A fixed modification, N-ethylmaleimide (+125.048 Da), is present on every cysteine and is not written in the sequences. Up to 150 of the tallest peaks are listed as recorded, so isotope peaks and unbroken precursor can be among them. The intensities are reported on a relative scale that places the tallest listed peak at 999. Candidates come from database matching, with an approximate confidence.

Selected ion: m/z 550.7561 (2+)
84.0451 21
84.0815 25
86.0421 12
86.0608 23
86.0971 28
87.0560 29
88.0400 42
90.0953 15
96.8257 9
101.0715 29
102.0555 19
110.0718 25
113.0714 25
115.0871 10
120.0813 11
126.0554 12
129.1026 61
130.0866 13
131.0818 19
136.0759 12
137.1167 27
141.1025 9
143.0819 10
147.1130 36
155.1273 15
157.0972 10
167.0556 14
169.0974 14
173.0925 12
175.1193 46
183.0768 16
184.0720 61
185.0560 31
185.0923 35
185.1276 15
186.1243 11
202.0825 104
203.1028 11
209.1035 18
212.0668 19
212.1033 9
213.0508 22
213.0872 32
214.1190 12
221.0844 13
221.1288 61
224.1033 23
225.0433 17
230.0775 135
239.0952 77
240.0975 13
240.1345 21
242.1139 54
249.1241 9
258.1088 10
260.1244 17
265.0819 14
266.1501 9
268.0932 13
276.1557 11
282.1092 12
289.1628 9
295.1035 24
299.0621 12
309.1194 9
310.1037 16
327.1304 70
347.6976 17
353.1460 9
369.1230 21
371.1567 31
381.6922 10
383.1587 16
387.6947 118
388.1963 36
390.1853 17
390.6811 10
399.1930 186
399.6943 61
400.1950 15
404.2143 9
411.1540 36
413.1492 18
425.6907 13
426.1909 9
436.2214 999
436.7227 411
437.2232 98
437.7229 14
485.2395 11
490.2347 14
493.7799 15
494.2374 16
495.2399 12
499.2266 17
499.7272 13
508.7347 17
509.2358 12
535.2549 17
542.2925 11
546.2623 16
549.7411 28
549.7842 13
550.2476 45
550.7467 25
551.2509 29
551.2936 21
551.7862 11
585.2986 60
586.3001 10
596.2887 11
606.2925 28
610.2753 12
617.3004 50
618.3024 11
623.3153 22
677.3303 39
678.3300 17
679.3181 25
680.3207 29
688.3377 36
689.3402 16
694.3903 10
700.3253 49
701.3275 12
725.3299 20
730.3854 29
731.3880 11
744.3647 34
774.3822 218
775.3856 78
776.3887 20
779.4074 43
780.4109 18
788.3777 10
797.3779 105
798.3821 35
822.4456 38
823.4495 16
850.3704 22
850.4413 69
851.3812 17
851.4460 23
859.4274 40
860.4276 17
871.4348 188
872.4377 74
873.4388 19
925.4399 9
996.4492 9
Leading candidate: NDPPAAMQEK, probability 0.99
Mods: none; Formula: C45H73N13O17S; Error: +0.8 ppm; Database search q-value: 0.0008; Observed mass: 1099.498 Da; Order not fixed by the main ion series: N1-D2
Fragment matches:
y(1)	147.1130
y(2)	276.1557
y(3)	404.2143
y(4)	535.2549
y(5)	606.2925
y(6)	677.3303
y(7)	774.3822
y(7)(2+)	387.6947
y(8)	871.4348
y(8)(2+)	436.2214
b(2)	230.0775
b(3)	327.1304
y(1)-H2O	129.1026
y(1)-NH3	130.0866
b(2)-H2O	212.0668
b(2)-NH3	213.0508
b(3)-H2O	309.1194
b(3)-NH3	310.1037
a(1)	87.0560
a(2)	202.0825
AA-CO internal	115.0871
PA-CO internal	141.1025
AA internal	143.0819
PA internal	169.0974
DP-CO internal	185.0923
DP internal	213.0872
QE-H2O internal	240.0975
PAA internal	240.1345
QE internal	258.1088
PPA internal	266.1501
PPAAMQ internal	596.2887
immonium E-H2O	84.0451
immonium K-NH3	84.0815
immonium D	88.0400
immonium Q	101.0715
immonium E	102.0555
y(7)(2+) iso1	388.1963
y(8)(2+) iso1	436.7227
y(8)(2+) iso2	437.2232
y(8)(2+) iso3	437.7229
y(6) iso1	678.3300
y(7) iso1	775.3856
y(7) iso2	776.3887
y(8) iso1	872.4377
y(8) iso2	873.4388

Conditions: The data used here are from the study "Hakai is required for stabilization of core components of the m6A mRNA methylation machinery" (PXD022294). The sample originates from Drosophila melanogaster. Sample conditions: strain: S2R+; material: cells; silac mix: Hakai knockdown (heavy) vs lacZ control knockdown (light), forward. Cleaved with trypsin. Spectra were acquired by HCD fragmentation; the instrument was Q Exactive Plus.